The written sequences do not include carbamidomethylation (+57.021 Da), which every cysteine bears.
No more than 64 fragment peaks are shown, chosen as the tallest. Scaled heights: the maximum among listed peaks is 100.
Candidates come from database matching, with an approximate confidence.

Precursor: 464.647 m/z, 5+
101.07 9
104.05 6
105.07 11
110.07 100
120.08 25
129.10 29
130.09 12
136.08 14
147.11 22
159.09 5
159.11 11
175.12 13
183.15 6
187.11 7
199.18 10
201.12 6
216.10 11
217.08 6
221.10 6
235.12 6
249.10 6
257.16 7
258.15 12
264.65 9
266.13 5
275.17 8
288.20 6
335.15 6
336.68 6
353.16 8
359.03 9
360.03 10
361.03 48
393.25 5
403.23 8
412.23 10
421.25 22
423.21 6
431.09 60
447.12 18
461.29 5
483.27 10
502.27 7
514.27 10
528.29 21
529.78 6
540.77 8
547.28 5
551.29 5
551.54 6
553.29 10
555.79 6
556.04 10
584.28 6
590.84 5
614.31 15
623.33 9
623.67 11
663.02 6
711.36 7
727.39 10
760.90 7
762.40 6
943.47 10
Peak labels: 147.11: y1 | 275.17: y2 | 412.23: y3 | 483.27: y4 | 614.31: y5 | 727.39: y6 | 943.47: y8 | 540.77: y9 2+ | 711.36: y12 2+ | 760.90: y13 2+ | 553.29: y14 3+ | 623.33: y16 3+ | 187.11: b2 | 514.27: b9 2+ | 129.10: y1-H2O | 130.09: y1-NH3 | 257.16: y2-H2O | 258.15: y2-NH3 | 159.11: a2 | 335.15: internal-SQH-H2O | 353.16: internal-SQH | 101.07: imm. Q | 104.05: imm. M | 110.07: imm. H | 623.67: y16 3+ isotope
Sequence: VSQHPLHVEVLHSEIMAHQK
Probability correct: 99%
Modifications: none
Formula: C102H163N31O29S
Calculated monoisotopic mass: 2318.1954 Da
Matched intensity: 45%
Backbone bonds with an ion: 14 of 19
Source protein: E3 ubiquitin-protein ligase UBR1 (UBR1, Q8IWV7)
Residues: 293-312
Species: Homo sapiens
Measured neutral mass: 2318.199 Da
Order not fixed by the main ion series: V1-S2, Q3-H4, P5-L6, V10-L11, S13-E14

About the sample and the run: The sample comes from Homo sapiens. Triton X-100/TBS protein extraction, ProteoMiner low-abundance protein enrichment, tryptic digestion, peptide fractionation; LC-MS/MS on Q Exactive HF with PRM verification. The sample: material: bladder tissue; method: LC-MS/MS, Q Exactive HF. MS2 fragmentation method: HCD.